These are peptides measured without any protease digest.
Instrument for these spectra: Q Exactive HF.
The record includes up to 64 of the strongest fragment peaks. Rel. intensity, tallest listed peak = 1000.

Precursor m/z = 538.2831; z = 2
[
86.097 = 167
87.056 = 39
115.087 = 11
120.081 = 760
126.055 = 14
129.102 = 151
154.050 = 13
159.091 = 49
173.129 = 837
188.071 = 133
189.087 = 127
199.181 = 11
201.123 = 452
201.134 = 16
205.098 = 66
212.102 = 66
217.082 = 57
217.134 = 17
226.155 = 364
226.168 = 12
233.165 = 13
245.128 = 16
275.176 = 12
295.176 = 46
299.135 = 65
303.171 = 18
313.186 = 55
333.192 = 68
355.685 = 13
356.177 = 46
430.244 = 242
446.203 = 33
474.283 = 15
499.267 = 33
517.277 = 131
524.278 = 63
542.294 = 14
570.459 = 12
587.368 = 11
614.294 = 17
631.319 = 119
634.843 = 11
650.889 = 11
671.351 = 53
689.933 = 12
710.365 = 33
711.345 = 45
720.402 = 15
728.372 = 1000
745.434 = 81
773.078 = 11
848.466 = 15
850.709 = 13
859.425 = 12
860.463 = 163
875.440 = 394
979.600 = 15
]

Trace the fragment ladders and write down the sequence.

A precursor at m/z 538.2831 with charge 2+ means a neutral mass of 1074.552 Da.

The y series goes from the C-terminus, and its starting value is water plus a proton (19.018):
y1 205.098: +186.080 = W
y2 333.192: +128.094 = K
y3 430.244: +97.052 = P
y4 517.277: +87.033 = S
y5 631.319: +114.042 = N
y6 728.372: +97.053 = P
y7 875.440: +147.068 = F
Subtracting the last y ion from MH+: 200.12 = a gap (could be L/I + S, or T + V, in either order)

Sequence with mass gaps: [200.12]FPNSPKW.

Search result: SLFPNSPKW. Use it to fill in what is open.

200.12 = SL (calculated 200.116)
The whole peptide comes to 1074.550 Da, against 1074.552 measured.

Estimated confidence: secure
Fragment annotation: y6 = 728.372; a2 = 173.129; Imm-F = 120.081; b2 = 201.123; y7 = 875.440; internal PK = 226.155; y3 = 430.244; Imm-L/I = 86.097; y4 = 517.277; y5 = 631.319; y2 = 333.192; y1 = 205.098; internal PN = 212.102; internal PNS = 299.135; internal PNSPK = 524.278; internal SPK = 313.186; Imm-W = 159.091; internal SPK-H2O = 295.176; y6-NH3 2+ = 356.177; y6-NH3 = 711.345; Imm-N = 87.056; internal FPNS = 446.203; y6-H2O = 710.365; y4-H2O = 499.267; y5-NH3 = 614.294; internal FP-CO = 217.134; internal FP = 245.128; y6-H2O 2+ = 355.685